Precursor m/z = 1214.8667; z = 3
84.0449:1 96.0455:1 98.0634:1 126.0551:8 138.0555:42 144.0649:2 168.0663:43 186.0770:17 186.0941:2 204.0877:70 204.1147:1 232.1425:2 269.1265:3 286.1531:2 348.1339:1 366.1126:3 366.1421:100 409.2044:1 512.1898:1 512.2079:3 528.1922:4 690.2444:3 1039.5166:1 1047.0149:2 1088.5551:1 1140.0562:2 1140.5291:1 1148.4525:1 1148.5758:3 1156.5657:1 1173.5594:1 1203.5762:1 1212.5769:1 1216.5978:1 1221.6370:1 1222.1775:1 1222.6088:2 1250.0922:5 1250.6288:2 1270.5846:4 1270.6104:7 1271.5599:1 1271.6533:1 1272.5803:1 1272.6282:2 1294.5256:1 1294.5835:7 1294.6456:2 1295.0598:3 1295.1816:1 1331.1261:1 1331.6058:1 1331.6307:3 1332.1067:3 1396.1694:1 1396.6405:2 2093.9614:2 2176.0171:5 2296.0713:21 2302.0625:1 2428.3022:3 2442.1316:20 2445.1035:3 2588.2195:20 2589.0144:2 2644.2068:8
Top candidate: ERPYWYLFDNVNYTGR, glycosylated (about 1550 Da of glycan, composition uncertain)
Confidence: 0.90
Neutral mass: 3641.578 Da
Marked peaks: y(2) 232.1425 | b(2) 286.1531 | b(9) 1270.5846 | b(2)-NH3 269.1265 | HexNAc fragment 138.0555 | HexNAc fragment 144.0649 | HexNAc-2H2O 168.0663 | HexNAc-H2O 186.0770 | HexNAc 204.0877 | HexHexNAc 366.1421 | HexHexNAcFuc 512.1898 | Hex2HexNAc 528.1922 | Y0 2+ 1047.0149 | Y2 2+ 1250.0922 | Y3 2+ 1331.1261 | Y1 2296.0713 | Y1+Fuc 2442.1316 | imm E-H2O 84.0449 | Y3 2+ isotope 1331.6307

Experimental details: Taxonomy: Schistosoma haematobium. First in-depth proteomic characterisation of Schistosoma haematobium extracts that interact with the host: adult excretory/secretory products, adult tegument, egg excretory/secretory products and soluble egg antigens. Adult ES, tegument and egg ES were fractionated by OFFGEL electrophoresis into 24 fractions per replicate, while soluble egg antigen samples were digested in solution; numbers of replicates differ between extracts. Sample conditions: run type: fraction series; strain: Egyptian strain; extract: OFFGEL fraction, trypsin digest; fraction: 11. For digestion, trypsin was used. Data acquired on TripleTOF 5600.